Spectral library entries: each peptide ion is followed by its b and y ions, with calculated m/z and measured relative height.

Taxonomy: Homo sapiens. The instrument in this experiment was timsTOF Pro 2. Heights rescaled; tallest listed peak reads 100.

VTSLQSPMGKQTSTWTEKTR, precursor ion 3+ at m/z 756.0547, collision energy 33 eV
BEGIN PEAKS
515.273   40 [b10 2+],
616.330   47 [b6],
629.827   67 [b12 2+],
711.870   100 [y12 2+],
1008.511   37 [y8],
1033.520   78 [y18 2+]
END PEAKS

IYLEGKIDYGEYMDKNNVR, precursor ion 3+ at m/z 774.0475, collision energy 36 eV
BEGIN PEAKS
277.155   42 [b2],
315.688   52 [y5 2+],
373.201   79 [y6 2+],
390.239   41 [b3],
438.721   95 [y7 2+],
502.273   25 [y4],
519.281   60 [b4],
520.253   100 [y8 2+],
548.290   38 [b9 2+],
576.303   26 [b5],
613.285   92 [y10 2+],
630.368   22 [y5],
694.817   46 [y11 2+],
704.398   48 [b6],
745.395   25 [y6],
752.330   32 [y12 2+],
808.872   12 [y13 2+],
817.482   24 [b7],
872.920   53 [y14 2+],
876.436   31 [y7],
901.431   69 [y15 2+],
932.509   65 [b8],
965.952   48 [y16 2+],
966.956   34 [b16 2+],
1022.494   68 [y17 2+],
1023.977   51 [b17 2+],
1039.499   11 [y8],
1073.512   14 [b18 2+],
1104.026   41 [y18 2+],
1152.594   45 [b10],
1225.563   26 [y10],
1388.626   21 [y11],
1444.699   18 [b12],
1616.737   10 [y13],
1690.767   10 [b14]
END PEAKS

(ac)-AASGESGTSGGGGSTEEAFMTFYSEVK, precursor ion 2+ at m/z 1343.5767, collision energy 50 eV
BEGIN PEAKS
375.224   35 [y3],
458.188   97 [b5],
462.256   71 [y4],
545.220   13 [b6],
625.319   71 [y5],
703.289   44 [b8],
772.388   13 [y6],
873.435   29 [y7],
904.364   14 [b11],
1004.476   13 [y8],
1018.407   13 [b13],
1151.544   51 [y9],
1222.581   13 [y10],
1351.624   35 [y11],
1464.572   44 [b17],
1682.678   100 [b19]
END PEAKS

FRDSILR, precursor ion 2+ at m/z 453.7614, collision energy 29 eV
BEGIN PEAKS
288.203   7 [y2],
304.177   18 [b2],
401.287   7 [y3],
419.204   8 [b3],
488.319   60 [y4],
506.236   48 [b4],
603.346   100 [y5],
619.320   44 [b5],
732.404   27 [b6]
END PEAKS

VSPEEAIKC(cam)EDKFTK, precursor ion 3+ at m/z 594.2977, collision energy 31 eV
BEGIN PEAKS
187.108   69 [b2],
523.324   22 [y4],
528.263   30 [y8 2+],
620.324   39 [y10 2+],
638.351   47 [y5],
684.845   100 [y11 2+],
749.366   47 [y12 2+],
767.393   26 [y6],
797.893   41 [y13 2+],
841.409   53 [y14 2+],
927.424   49 [y7],
1055.519   21 [y8],
1168.603   10 [y9],
1239.640   25 [y10],
1368.683   10 [y11]
END PEAKS

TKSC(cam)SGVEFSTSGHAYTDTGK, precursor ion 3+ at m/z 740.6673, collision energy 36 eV
BEGIN PEAKS
230.150   42 [b2],
305.182   100 [y3],
317.182   76 [b3],
420.209   28 [y4],
425.192   41 [b8 2+],
446.712   52 [y8 2+],
475.222   61 [y9 2+],
477.213   45 [b4],
518.738   61 [y10 2+],
521.257   8 [y5],
542.242   14 [b10 2+],
564.245   41 [b5],
569.262   38 [y11 2+],
612.778   35 [y12 2+],
621.266   7 [b6],
684.320   61 [y6],
686.312   7 [y13 2+],
720.334   22 [b7],
733.322   16 [b14 2+],
750.834   67 [y14 2+],
755.357   38 [y7],
768.841   39 [b15 2+],
800.368   26 [y15 2+],
828.879   36 [y16 2+],
849.377   8 [b8],
850.373   7 [b16 2+],
872.395   31 [y17 2+],
892.416   9 [y8],
949.437   24 [y9],
952.410   39 [y18 2+],
958.410   37 [b18 2+],
995.926   76 [y19 2+],
996.445   37 [b9],
1008.934   18 [b19 2+],
1036.469   17 [y10],
1037.445   43 [b20 2+],
1137.517   7 [y11],
1184.525   7 [b11],
1224.549   34 [y12],
1328.579   17 [b13],
1371.618   17 [y13],
1465.638   18 [b14],
1500.660   32 [y14]
END PEAKS